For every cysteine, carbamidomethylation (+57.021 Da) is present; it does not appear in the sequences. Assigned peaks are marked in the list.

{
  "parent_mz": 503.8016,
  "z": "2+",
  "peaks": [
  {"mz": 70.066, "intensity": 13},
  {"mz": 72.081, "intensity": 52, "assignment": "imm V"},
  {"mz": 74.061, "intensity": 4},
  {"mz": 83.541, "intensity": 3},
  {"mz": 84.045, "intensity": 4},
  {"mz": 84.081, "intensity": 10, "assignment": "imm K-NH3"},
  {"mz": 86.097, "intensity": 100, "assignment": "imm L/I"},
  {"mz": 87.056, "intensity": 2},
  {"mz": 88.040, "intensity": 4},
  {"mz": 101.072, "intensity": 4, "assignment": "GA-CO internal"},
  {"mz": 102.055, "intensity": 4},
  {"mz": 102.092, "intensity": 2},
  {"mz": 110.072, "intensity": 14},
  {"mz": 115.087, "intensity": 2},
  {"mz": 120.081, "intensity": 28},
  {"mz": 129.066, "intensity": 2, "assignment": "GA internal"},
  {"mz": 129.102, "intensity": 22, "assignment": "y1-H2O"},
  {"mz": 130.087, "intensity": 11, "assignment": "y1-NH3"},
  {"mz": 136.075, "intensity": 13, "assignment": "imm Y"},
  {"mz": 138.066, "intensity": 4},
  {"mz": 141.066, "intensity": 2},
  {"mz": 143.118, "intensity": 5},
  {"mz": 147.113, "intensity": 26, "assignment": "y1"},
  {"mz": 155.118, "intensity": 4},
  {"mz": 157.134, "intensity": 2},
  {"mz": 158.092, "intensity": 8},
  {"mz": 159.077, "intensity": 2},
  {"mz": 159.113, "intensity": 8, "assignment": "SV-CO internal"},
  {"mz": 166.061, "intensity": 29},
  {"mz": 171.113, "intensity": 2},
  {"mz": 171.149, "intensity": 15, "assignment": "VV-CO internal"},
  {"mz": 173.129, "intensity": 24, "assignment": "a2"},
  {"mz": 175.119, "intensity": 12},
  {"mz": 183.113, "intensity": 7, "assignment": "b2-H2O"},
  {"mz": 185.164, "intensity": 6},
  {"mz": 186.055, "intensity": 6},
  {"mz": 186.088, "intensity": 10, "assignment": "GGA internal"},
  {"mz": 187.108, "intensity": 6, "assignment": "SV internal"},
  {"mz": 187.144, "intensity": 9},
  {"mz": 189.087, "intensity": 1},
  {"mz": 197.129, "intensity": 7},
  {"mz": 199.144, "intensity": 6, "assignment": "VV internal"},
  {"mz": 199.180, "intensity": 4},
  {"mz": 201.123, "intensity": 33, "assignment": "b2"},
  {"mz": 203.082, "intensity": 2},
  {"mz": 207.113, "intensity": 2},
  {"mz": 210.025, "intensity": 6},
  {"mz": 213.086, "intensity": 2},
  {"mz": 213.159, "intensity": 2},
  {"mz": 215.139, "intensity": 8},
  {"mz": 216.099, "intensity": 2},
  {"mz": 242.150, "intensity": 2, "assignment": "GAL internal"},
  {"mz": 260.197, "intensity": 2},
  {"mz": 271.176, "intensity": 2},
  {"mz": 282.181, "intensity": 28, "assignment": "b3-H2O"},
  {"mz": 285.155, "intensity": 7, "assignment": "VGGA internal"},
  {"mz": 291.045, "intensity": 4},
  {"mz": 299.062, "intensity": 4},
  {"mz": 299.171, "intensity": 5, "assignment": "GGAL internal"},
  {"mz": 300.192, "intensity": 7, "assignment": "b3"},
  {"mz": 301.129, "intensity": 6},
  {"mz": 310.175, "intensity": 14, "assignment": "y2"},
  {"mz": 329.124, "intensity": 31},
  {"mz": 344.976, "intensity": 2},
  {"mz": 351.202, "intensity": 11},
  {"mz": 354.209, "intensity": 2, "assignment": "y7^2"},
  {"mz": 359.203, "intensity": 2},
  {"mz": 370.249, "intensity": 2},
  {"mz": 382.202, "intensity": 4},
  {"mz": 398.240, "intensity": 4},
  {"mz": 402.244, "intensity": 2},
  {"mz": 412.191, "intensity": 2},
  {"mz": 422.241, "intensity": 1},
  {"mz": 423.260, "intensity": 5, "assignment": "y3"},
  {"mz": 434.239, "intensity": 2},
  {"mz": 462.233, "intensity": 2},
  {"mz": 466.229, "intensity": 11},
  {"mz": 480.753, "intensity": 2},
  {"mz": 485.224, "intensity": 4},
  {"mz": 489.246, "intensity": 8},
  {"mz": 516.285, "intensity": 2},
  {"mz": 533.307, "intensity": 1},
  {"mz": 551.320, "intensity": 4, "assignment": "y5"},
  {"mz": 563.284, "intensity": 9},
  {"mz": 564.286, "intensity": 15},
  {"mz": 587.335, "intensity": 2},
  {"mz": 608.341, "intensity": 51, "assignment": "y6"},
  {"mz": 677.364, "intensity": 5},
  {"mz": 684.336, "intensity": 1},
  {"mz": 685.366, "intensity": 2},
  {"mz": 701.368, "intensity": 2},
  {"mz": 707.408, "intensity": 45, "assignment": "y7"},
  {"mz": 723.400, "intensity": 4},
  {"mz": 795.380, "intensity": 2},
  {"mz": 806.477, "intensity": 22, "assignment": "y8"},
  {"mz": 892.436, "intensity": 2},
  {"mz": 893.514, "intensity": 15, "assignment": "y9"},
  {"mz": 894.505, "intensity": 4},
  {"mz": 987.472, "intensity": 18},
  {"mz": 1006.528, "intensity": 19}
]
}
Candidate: LSVVGGALYK, very high, 99%
Modifications: none
Chemical formula: C47H79N11O13
Theoretical neutral mass: 1005.5859 Da
Backbone bonds with an ion: 8 of 9
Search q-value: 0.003
Precursor neutral mass: 1005.589 Da
Cleavage: one end was not made by the enzyme

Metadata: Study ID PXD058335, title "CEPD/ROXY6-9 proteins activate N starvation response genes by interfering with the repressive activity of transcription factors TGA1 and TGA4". Sample source (organism): Arabidopsis thaliana. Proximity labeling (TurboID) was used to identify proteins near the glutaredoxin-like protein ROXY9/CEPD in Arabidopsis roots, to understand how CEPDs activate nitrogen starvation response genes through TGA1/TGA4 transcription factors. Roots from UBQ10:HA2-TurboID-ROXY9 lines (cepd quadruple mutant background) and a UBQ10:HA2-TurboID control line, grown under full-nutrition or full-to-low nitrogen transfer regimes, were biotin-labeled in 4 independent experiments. Recorded for this sample: strain: Col-0; material: root; treatment: biotin 150 µM, 1 h; extract: streptavidin pull-down of biotinylated proteins. Enzyme: trypsin. Acquisition instrument: Q Exactive HF. Peaks come from MaxQuant's processed lists, in which most multiply charged fragments are given as 1+.